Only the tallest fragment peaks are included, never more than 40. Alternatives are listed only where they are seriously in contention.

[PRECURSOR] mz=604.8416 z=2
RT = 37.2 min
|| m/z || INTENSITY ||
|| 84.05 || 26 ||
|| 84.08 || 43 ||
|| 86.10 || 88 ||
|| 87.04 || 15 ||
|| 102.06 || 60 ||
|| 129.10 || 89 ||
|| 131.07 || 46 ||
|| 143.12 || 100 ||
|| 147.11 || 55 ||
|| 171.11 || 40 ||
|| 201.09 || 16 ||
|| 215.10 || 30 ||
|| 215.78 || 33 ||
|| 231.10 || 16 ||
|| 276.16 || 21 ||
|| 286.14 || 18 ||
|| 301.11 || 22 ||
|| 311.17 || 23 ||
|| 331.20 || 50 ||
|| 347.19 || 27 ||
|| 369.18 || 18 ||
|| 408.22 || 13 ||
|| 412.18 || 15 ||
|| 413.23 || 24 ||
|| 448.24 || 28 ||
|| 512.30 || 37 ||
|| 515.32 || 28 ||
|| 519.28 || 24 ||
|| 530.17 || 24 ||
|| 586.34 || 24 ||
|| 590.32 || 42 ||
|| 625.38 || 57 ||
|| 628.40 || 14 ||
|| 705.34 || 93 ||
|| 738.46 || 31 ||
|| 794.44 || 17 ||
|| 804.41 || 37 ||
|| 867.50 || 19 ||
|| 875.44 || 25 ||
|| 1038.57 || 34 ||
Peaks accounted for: [(276.16, "y2"), (413.23, "y3"), (512.30, "y4"), (625.38, "y5"), (738.46, "y6"), (867.50, "y7"), (1038.57, "y9"), (171.11, "b2"), (143.12, "a2"), (301.11, "int(GNE)"), (84.05, "imm. E-H2O"), (86.10, "imm. L/I"), (102.06, "imm. E")]
ID: GIGNEIIVHTR (secure, 99%)
Modifications: none
Molecular formula: C52H89N17O16
Calculated mass: 1207.6673 Da
Precursor mass error: +1.1 ppm
Intensity explained: 39%
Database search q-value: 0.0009
From protein: Rhoptry neck protein 5 (PF3D7_0817700, C0H4V4)
Location: 1144-1154
Organism: Plasmodium falciparum
Precursor neutral mass: 1207.669 Da
Order taken from the database: G1-I2, G3-N4, T10-R11

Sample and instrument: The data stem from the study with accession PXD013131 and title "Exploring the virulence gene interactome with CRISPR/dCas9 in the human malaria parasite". Sample source (organism): Plasmodium falciparum 3D7. Sample details: strain: 3D7. Proteins were subjected to digestion with trypsin. How were the spectra acquired? On Q Exactive HF-X, using HCD.